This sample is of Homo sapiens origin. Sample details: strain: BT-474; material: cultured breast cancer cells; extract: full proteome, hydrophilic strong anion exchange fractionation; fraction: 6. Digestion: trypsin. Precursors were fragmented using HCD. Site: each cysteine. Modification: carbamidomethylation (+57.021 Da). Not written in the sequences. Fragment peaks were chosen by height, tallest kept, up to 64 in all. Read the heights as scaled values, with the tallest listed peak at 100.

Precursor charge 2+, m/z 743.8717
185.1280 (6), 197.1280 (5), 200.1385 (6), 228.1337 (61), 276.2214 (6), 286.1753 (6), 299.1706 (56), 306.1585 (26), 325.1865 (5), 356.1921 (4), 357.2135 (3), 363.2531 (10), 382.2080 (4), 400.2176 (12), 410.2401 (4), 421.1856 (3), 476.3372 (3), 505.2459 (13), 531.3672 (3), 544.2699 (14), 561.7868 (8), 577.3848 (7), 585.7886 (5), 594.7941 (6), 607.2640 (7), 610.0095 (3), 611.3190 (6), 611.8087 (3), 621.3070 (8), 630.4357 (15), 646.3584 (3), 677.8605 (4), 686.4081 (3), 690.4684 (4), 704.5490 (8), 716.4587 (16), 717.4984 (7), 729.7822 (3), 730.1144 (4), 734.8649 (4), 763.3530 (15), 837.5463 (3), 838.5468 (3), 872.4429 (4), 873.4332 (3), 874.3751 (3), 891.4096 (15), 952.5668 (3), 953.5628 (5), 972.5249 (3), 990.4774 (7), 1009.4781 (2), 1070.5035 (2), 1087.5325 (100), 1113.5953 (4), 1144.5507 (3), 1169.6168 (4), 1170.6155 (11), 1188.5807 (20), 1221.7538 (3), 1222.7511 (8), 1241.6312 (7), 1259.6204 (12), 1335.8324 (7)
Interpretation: [Carbamyl]-AIATPVQGVWDMR (90%)
PTMs: carbamylation on the N-terminus
Monoisotopic mass: 1485.7398 Da
Precursor error: -7.4 ppm
Source protein: Protein argonaute-2 (AGO2, Q9UKV8)
Peak labels:
1087.53,y9
228.13,b2
299.17,b3
306.16,y2
1188.58,y10
763.35,y6
891.41,y7
544.27,y9++
400.22,b4
1259.62,y11
621.31,y11-H2O++
607.26,y4
990.48,y8
185.13,internal IA
594.79,y10++
286.18,internal IAT
200.14,a2
325.19,internal PVQ
585.79,y10-H2O++
197.13,internal PV
382.21,b4-H2O
734.86,precursor-H2O++
421.19,y3
1070.50,y9-NH3